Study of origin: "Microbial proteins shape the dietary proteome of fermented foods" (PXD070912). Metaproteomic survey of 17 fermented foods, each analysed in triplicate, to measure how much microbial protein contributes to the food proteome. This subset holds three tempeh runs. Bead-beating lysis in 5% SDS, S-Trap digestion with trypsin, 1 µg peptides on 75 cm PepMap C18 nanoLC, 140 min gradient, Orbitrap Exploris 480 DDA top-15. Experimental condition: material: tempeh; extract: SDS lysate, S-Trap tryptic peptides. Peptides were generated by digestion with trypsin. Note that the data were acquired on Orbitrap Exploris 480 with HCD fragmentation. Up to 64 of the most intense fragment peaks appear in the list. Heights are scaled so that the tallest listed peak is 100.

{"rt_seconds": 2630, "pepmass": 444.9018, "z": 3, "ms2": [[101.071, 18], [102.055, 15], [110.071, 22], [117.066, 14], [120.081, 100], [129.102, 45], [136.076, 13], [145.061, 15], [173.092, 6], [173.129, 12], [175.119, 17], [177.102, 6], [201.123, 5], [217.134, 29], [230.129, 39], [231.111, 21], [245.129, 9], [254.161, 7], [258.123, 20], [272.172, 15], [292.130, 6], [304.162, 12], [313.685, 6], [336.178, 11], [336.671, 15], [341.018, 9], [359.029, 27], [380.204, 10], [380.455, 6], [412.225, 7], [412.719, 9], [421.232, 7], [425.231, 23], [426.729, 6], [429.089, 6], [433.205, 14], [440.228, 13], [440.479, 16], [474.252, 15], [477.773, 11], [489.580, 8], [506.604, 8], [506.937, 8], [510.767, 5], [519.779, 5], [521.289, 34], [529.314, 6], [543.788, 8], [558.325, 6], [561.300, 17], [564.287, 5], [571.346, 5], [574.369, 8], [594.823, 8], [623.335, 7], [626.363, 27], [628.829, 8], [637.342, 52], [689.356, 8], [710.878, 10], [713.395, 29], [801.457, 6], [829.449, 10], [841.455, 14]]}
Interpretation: SGFSLQSPPKRE (near certain, 99%)
PTMs: none
Chemical formula: C58H93N17O19
Monoisotopic mass: 1331.6834 Da
Precursor error: +0.2 ppm
Share of listed intensity explained: 36%
Cleavages seen: 9 of 11
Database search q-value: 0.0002
Measured neutral mass: 1331.684 Da
Labelled peaks:
  101.071 immonium Q
  102.055 immonium E
  117.066 a2
  120.081 immonium F
  145.061 b2
  292.130 b3
  304.162 y2
  313.685 y5(2+)
  412.225 y7-H2O(2+)
  412.719 y7-NH3(2+)
  421.232 y7(2+)
  477.773 y8(2+)
  521.289 y9(2+)
  529.314 y4
  594.823 y10(2+)
  623.335 y11(2+)
  626.363 y5
  713.395 y6
  841.455 y7